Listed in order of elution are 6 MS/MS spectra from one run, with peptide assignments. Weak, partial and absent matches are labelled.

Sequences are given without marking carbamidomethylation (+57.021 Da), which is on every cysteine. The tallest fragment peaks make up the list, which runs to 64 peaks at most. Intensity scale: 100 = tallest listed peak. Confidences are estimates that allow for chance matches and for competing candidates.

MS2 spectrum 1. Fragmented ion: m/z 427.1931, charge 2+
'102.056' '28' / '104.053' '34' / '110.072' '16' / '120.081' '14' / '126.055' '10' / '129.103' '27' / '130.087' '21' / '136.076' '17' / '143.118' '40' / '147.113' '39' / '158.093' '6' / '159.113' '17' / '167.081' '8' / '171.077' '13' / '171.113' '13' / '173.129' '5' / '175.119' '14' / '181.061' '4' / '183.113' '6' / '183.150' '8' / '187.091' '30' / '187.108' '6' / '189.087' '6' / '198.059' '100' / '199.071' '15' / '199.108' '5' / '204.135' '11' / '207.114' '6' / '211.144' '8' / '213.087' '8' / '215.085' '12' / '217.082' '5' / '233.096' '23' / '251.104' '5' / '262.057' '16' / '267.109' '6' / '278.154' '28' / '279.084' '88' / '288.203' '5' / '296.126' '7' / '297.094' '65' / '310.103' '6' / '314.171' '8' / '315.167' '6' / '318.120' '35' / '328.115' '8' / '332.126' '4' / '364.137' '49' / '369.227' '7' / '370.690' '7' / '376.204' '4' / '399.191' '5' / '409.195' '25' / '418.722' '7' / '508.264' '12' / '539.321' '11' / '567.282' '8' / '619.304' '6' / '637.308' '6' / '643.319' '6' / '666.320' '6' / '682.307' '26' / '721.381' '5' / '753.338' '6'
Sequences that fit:
* ESEVMMK [0.90]
Fragment matches: 102.056 is a1, 104.053 is M immonium, 129.103 is y1-H2O, 130.087 is y1-NH3, 147.113 is y1, 189.087 is a2, 199.071 is b2-H2O, 217.082 is b2, 278.154 is y2, 328.115 is b3-H2O, 409.195 is y3, 508.264 is y4, 637.308 is y5

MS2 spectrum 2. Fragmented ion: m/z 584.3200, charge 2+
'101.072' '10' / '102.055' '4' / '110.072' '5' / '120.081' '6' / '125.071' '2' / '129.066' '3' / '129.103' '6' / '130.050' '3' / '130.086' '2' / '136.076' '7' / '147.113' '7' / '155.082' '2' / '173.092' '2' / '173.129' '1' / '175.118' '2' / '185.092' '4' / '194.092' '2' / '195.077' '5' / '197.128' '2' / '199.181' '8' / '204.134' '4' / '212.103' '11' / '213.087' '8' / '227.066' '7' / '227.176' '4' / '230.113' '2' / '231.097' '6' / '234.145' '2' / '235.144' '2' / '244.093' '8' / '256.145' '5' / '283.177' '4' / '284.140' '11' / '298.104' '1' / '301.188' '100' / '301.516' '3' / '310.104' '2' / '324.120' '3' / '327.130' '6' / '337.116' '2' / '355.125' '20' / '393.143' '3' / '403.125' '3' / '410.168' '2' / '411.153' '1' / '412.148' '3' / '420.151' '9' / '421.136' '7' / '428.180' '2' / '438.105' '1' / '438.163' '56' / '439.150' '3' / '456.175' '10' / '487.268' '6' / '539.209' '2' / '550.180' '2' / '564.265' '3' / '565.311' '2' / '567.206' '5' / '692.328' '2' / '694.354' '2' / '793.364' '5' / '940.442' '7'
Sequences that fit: not identified

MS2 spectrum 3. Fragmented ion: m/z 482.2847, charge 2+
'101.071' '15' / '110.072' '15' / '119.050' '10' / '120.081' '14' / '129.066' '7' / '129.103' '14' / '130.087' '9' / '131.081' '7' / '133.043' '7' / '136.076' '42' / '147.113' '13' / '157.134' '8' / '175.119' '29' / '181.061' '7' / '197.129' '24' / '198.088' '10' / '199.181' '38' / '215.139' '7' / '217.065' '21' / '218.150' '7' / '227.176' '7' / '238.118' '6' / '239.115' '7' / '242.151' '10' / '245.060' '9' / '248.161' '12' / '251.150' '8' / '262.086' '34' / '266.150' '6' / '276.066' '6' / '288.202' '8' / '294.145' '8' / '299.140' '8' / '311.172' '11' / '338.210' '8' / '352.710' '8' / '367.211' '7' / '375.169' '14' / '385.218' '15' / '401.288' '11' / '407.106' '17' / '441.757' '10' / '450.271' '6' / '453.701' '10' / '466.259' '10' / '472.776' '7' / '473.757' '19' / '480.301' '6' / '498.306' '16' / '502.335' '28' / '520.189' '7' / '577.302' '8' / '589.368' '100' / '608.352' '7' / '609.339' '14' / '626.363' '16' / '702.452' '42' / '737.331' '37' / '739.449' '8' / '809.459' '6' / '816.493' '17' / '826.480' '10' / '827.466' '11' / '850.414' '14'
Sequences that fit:
* (-17.03)-QLLQLHTK [0.50]
* (-17.03)-QILQLHTK [0.50]
The sequence fits with Ile and with Leu.
Fragment matches for the first candidate: 101.071 is Q immonium, 110.072 is H immonium, 129.103 is y1-H2O, 130.087 is y1-NH3, 147.113 is y1, 197.129 is a2, 248.161 is y2, 338.210 is b3, 367.211 is y3-H2O, 385.218 is y3, 466.259 is b4, 480.301 is y4-H2O, 498.306 is y4, 608.352 is y5-H2O, 609.339 is y5-NH3, 626.363 is y5, 739.449 is y6
Likely interfering peptide: M(+15.99)NLSTLLR [z=2] - 175.119 is y1, 262.086 is b2, 288.202 is y2, 375.169 is b3, 401.288 is y3, 502.335 is y4, 589.368 is y5, 702.452 is y6, 816.493 is y7

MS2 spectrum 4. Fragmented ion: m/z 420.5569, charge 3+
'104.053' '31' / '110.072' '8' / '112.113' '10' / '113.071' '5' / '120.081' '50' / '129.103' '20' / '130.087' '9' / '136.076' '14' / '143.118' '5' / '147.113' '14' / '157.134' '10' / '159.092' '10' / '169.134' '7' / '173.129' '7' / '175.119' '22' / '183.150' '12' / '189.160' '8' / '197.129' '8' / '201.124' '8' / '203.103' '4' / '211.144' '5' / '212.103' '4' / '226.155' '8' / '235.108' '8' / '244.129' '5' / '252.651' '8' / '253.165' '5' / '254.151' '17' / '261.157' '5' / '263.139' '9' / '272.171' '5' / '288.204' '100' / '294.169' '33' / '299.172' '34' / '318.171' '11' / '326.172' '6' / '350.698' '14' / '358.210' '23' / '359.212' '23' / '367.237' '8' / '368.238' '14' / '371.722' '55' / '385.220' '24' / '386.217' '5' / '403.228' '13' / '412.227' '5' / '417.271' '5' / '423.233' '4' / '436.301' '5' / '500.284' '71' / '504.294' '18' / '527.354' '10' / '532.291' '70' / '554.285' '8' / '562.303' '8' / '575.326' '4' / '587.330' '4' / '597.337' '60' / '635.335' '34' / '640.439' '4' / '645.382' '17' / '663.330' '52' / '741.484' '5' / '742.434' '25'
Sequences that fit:
* LRDFMPPDLR [0.98]
Fragment matches: 104.053 is M immonium, 120.081 is F immonium, 175.119 is y1, 253.165 is b2-NH3, 288.204 is y2, 299.172 is y5²⁺, 326.172 is int PDL, 385.220 is b3, 403.228 is y3, 500.284 is y4, 504.294 is a4, 532.291 is b4, 597.337 is y5, 635.335 is a5, 663.330 is b5

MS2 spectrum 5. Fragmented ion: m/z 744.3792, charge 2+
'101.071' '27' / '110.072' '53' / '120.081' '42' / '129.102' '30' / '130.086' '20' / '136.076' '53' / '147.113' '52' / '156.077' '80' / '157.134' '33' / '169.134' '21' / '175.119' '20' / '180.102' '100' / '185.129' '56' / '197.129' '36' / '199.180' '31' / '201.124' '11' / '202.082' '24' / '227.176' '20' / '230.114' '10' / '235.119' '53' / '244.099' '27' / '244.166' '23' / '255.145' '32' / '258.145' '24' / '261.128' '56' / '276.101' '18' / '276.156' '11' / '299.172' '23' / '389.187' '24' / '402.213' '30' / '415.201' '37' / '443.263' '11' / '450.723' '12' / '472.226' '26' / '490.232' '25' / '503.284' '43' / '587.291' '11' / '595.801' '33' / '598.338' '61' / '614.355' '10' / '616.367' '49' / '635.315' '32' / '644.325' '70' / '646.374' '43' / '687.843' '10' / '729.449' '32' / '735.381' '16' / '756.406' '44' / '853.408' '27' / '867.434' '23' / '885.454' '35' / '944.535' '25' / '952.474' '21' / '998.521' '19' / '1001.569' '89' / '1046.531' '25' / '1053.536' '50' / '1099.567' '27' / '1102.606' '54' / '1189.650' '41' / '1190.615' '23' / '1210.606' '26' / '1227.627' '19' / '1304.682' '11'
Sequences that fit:
* ISPHTVWEYVEK [0.99]
Fragment matches: 110.072 is H immonium, 129.102 is y1-H2O, 130.086 is y1-NH3, 136.076 is Y immonium, 147.113 is y1, 201.124 is b2, 258.145 is y2-H2O, 276.156 is y2, 402.213 is b7-H2O²⁺, 415.201 is int VWE, 587.291 is y9-NH3²⁺, 595.801 is y9²⁺, 635.315 is y10-H2O²⁺, 644.325 is y10²⁺, 687.843 is y11²⁺, 735.381 is precursor-H2O²⁺, 853.408 is y6, 952.474 is y7, 1053.536 is y8
Likely interfering peptide: LANSTGSQILDQLK [z=2] - 185.129 is b2, 299.172 is b3, 503.284 is y4, 616.367 is y5, 729.449 is y6, 1001.569 is y9, 1102.606 is y10, 1189.650 is y11

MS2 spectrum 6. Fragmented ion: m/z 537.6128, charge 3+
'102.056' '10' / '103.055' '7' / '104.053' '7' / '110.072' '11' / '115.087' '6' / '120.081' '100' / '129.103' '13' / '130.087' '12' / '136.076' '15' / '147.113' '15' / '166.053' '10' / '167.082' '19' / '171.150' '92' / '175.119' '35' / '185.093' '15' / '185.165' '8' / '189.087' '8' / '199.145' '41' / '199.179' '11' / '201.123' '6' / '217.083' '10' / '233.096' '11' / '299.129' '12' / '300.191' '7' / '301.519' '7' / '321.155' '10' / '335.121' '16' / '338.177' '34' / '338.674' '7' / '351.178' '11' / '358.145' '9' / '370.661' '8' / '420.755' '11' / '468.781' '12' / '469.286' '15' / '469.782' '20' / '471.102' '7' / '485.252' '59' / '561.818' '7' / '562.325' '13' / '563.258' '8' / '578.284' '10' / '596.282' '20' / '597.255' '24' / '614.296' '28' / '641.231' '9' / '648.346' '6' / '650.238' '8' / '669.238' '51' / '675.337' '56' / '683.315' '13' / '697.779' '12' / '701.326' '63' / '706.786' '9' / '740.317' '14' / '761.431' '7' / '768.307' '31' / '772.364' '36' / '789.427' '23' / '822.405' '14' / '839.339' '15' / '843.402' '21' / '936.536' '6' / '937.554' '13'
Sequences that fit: not identified

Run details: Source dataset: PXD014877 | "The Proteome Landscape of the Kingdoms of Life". Proteins were cut into peptides with trypsin. Instrument: Q Exactive; fragmentation: HCD.